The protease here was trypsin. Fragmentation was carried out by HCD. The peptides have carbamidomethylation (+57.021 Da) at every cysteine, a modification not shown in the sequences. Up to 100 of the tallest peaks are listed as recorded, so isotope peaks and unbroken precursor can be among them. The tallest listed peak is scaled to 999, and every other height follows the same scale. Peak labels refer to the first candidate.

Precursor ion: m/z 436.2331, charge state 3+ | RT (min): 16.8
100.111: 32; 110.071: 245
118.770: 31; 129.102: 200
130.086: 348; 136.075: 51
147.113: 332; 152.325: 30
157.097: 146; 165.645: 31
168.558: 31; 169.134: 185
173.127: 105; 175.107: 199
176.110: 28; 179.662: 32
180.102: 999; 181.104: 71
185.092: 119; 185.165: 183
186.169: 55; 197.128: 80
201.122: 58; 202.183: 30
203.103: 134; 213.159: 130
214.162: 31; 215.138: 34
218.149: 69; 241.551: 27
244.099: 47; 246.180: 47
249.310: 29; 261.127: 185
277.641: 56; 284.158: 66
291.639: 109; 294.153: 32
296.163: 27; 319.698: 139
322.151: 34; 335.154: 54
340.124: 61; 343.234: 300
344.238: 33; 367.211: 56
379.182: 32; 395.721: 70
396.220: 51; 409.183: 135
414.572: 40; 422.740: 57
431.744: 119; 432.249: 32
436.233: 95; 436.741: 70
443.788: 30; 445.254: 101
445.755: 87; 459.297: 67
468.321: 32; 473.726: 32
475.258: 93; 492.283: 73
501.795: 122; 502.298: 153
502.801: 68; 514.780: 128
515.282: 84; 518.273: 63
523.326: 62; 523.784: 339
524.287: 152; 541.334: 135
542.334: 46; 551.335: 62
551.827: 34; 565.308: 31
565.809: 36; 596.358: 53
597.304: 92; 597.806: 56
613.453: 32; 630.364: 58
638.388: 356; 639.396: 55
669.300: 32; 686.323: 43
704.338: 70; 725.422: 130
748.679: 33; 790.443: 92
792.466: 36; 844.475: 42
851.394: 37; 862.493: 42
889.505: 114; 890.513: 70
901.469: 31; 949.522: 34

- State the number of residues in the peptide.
  Number of residues: 12.

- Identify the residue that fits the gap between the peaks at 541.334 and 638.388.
  It works out to 97.054, which fits proline (P) (residue mass 97.053).

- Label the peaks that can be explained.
  - 147.113: y1 +K
- 246.180: y2 +V
- 343.234: y3 +P
- 541.334: y5 +PT
- 638.388: y6 +P
- 319.698: y6++
- 725.422: y7 +S
- 431.744: y8++ +H
- 475.258: y9++ +S
- 523.784: y10++ +P
- 597.304: y11++ +M[+15.9949]
- 261.127: b2 +LM[+15.9949]
- 291.639: b5++ +PSH
- 669.300: b6 +S
- 335.154: b6++
- 129.102: y1-H2O
- 130.086: y1-NH3
- 523.326: y5-H2O
- 844.475: y8-H2O
- 422.740: y8-H2O++
- 514.780: y10-H2O++
- 565.308: y11-CH4SO++
- 197.128: b2-CH4SO
- 518.273: b5-CH4SO
- 473.726: b9-H2O++
- 436.233: prec+++
- 296.163: int. PPT
- 322.151: int. PSH
- 409.183: int. PSHS
- 492.283: int. PPTPV
- 110.071: immonium H
- 344.238: y3 isotope
- 432.249: y8++ isotope
- 515.282: y10-H2O++ isotope
- 524.287: y10++ isotope
- 542.334: y5 isotope
- 565.809: y11-CH4SO++ isotope
- 597.806: y11++ isotope
- 639.396: y6 isotope

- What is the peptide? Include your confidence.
  LM[+15.9949]PSHSPPTPVK (prob. 99%)

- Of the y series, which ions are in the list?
  y1, y2, y3, y5, y6, y7, y8, y9, y10 and y11.

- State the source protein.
  Uncharacterized protein C6orf136 (C6orf136, Q5SQH8), residues 279 to 290.

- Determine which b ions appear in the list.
  b2, b5 and b6.

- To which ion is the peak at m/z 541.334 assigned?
  The peak at m/z 541.334 belongs to y5, i.e. the last 5 residues (PTPVK), charge 1+.